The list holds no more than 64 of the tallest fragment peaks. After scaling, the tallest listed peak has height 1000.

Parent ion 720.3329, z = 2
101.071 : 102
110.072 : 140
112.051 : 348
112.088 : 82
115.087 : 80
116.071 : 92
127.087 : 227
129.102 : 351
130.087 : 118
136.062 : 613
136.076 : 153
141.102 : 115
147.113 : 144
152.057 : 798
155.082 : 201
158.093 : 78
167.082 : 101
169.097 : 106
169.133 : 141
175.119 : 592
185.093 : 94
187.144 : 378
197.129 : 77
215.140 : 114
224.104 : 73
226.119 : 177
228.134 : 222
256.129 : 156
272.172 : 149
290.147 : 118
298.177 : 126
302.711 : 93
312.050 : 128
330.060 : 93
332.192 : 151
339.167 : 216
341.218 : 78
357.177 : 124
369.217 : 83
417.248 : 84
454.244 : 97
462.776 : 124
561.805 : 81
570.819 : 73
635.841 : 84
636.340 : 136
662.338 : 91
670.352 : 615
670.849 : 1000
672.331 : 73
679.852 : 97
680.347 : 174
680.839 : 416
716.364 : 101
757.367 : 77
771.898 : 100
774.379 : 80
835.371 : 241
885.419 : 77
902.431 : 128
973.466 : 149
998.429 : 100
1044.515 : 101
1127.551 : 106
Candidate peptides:
* TLT(ph)AAQQNDLER - 95%
Modified residues: phosphorylation on T3 | Elemental formula: C55H95N18O25P | Monoisotopic mass: 1438.6453 Da | Precursor mass error: +4.1 ppm | Source protein: GYF domain-containing protein (NCU09657, Q7S266) | Location: 824-835 | Measured neutral mass: 1438.651 Da
What each peak is: 101.071: immonium Q | 112.088: immonium R-NH3 | 158.093: y1-NH3 | 175.119: y1 | 187.144: a2 | 197.129: b2-H2O | 215.140: b2 | 298.177: b3-H3PO4 | 369.217: b4-H3PO4 | 417.248: y3 | 774.379: y6 | 885.419: y7-NH3 | 902.431: y7 | 973.466: y8 | 1044.515: y9 | 1127.551: y10-H3PO4

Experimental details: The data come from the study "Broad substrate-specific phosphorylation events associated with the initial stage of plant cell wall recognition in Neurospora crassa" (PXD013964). This one is from Neurospora crassa. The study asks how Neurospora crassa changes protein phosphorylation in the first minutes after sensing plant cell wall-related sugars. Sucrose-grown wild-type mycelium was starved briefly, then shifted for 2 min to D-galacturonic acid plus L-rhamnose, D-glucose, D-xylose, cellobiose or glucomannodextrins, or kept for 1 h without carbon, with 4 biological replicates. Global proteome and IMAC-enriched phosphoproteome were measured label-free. Experimental condition: strain: FGSC 2489; genotype: wild type; medium: Vogel's salts, pre-grown on 2% sucrose; treatment: glucomannodextrins; dose: 2 mM; time: 2 minute; extract: IMAC phosphopeptide enrichment. The protease here was trypsin. Instrument of acquisition: Q Exactive.